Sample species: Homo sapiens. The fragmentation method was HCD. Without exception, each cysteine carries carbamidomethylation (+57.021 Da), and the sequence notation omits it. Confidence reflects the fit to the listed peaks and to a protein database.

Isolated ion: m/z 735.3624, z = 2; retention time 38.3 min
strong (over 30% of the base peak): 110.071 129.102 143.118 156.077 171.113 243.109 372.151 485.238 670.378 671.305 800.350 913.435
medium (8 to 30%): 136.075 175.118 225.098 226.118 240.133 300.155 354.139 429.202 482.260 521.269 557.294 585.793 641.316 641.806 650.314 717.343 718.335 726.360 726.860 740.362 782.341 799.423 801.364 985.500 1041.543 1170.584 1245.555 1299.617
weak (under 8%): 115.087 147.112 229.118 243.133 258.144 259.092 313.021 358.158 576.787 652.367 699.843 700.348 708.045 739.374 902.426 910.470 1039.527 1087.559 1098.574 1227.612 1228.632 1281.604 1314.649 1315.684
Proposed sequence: AVEEKIEWLESH
Conf.: fairly high, 90%
Lower-ranked matches: none
Modifications: none
Calculated mass: 1468.7198 Da
Precursor mass error: -6.5 ppm
Intensity explained: 80%
Bond coverage: 11 of 11
Organism: Homo sapiens
Neutral mass: 1468.710 Da
Residues the ladder does not order: none
Labelled peaks:
110.071 → imm(H)
143.118 → a2
156.077 → y1
171.113 → b2
225.098 → y2-H2O
229.118 → int. VE
240.133 → int. EK-H2O
243.109 → y2
243.133 → int. IE
258.144 → int. EK
259.092 → int. EE
300.155 → b3
354.139 → y3-H2O
358.158 → int. VEE
372.151 → y3
429.202 → b4
485.238 → y4
521.269 → y8^2
557.294 → b5
576.787 → y9-H2O^2
585.793 → y9^2
641.316 → y10-H2O^2
641.806 → y10-NH3^2
650.314 → y10^2
652.367 → b6-H2O
670.378 → b6
671.305 → y5
699.843 → y11^2
700.348 → y11^2 isotope
726.360 → precursor-H2O^2
726.860 → precursor-NH3^2
782.341 → y6-H2O
799.423 → b7
800.350 → y6
913.435 → y7
985.500 → b8
1041.543 → y8
1098.574 → b9
1170.584 → y9
1227.612 → b10
1281.604 → y10-H2O
1299.617 → y10
1314.649 → b11